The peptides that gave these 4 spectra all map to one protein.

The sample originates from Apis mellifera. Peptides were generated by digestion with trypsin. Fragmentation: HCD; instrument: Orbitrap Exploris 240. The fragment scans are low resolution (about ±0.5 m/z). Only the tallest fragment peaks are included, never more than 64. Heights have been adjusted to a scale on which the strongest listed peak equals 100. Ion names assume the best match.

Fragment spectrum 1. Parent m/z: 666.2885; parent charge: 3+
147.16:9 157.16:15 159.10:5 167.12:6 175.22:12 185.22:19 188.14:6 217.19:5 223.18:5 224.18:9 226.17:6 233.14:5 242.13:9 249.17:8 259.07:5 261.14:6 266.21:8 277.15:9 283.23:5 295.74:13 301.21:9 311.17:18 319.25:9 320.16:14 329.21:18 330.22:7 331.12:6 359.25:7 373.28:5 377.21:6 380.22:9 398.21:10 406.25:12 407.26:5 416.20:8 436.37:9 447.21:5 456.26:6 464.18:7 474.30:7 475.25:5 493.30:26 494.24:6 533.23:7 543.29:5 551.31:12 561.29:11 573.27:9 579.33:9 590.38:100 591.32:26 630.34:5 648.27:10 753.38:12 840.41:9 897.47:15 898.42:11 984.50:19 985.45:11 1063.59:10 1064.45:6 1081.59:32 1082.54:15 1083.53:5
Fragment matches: 175.22 is y1 +R | 319.25 is y3 +GS | 406.25 is y4 +S | 493.30 is y5 +S | 590.38 is y6 +P | 295.74 is y6 2+ | 840.41 is y8 +SY | 897.47 is y9 +G | 984.50 is y10 +S | 1081.59 is y11 +P | 579.33 is b6 | 301.21 is y3-H2O | 1063.59 is y11-H2O | 320.16 is b3-H2O | 561.29 is b6-H2O | 648.27 is b7-H2O | 147.16 is a2 | 157.16 is b2-H2O or y1-H2O | 753.38 is y7 or b8 | 494.24 is y5 iso1 | 591.32 is y6 iso1 | 985.45 is y10 iso1 | 1064.45 is y11-H2O iso1
Proposed peptides:
* SSYPSGSSYPSGSYPSSGSR [0.99]

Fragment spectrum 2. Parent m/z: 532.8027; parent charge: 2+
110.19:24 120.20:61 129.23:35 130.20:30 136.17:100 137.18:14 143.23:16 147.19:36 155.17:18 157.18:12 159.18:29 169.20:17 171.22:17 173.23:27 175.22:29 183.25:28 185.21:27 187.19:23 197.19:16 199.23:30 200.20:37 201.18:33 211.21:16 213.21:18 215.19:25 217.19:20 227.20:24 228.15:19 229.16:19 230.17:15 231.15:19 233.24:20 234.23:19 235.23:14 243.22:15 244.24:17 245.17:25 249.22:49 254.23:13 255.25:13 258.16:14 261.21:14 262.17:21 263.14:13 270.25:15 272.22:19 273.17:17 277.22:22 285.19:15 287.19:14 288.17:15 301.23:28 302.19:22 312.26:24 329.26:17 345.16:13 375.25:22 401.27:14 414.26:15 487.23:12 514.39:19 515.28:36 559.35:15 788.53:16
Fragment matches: 147.19 is y1 +K | 262.17 is y2 +D | 375.25 is y3 +L | 788.53 is y7 | 277.22 is b2 +YL | 129.23 is y1-H2O | 249.22 is a2 | 559.35 is y5 or b5-H2O
Proposed peptides:
* YLTQAILDK [0.99]

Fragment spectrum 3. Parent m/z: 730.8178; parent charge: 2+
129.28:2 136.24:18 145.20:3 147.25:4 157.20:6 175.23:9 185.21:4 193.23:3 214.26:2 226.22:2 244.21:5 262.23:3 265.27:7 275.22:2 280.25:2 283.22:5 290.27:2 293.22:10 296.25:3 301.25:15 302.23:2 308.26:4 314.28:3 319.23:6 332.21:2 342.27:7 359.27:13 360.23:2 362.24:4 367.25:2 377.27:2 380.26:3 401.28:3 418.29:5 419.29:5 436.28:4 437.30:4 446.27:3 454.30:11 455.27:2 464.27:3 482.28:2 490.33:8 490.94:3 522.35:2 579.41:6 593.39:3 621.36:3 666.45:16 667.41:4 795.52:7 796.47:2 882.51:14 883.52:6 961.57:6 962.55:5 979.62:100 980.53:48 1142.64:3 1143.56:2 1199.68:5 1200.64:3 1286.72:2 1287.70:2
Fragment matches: 359.27 is y3 +PSR | 522.35 is y4 +Y | 979.62 is y9 | 490.33 is y9 2+ | 1142.64 is y10 +Y | 319.23 is b4 | 482.28 is b5 +Y | 342.27 is y3-NH3 | 961.57 is y9-H2O | 301.25 is b4-H2O | 464.27 is b5-H2O | 147.25 is a2 | 454.30 is a5 | 175.23 is b2 or y1 | 666.45 is y6 or b7 | 882.51 is y8 or b9 | 136.24 is immonium Y | 360.23 is y3 iso1 | 980.53 is y9 iso1 | 1143.56 is y10 iso1
Proposed peptides:
* SSSGYPSESGYPSR [0.99]

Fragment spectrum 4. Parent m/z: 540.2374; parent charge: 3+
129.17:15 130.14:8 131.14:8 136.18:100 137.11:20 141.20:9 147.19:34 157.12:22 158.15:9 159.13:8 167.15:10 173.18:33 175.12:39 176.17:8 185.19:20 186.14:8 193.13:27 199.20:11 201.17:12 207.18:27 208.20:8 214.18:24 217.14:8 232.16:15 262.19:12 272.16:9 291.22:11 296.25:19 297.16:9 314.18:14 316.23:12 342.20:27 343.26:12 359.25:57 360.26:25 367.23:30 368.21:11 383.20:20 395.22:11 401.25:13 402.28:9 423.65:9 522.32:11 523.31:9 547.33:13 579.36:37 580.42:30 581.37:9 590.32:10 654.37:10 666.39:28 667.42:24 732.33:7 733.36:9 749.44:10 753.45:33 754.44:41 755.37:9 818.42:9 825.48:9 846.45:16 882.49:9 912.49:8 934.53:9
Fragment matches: 262.19 is y2 +SR | 359.25 is y3 +P | 522.32 is y4 +Y | 579.36 is y5 +G | 666.39 is y6 +S | 753.45 is y7 +S | 232.16 is b3 +SSG | 395.22 is b4 +Y | 342.20 is y3-NH3 | 214.18 is b3-H2O | 147.19 is a2 | 367.23 is a4 | 157.12 is b2-H2O or y1-H2O | 175.12 is b2 or y1 | 136.18 is immonium Y
Proposed peptides:
* SSGYPSESASSGYPSR [0.99]

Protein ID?
Collagen alpha-1(IV) chain isoform X1 (LOC725926, A0A7M7G9D4).

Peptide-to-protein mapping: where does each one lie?
SSGYPSESASSGYPSR (199-214), SSSGYPSESGYPSR (242-255), SSYPSGSSYPSGSYPSSGSR (256-275), YLTQAILDK (432-440).

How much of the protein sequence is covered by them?
That is 59 of 444 residues, so 13%.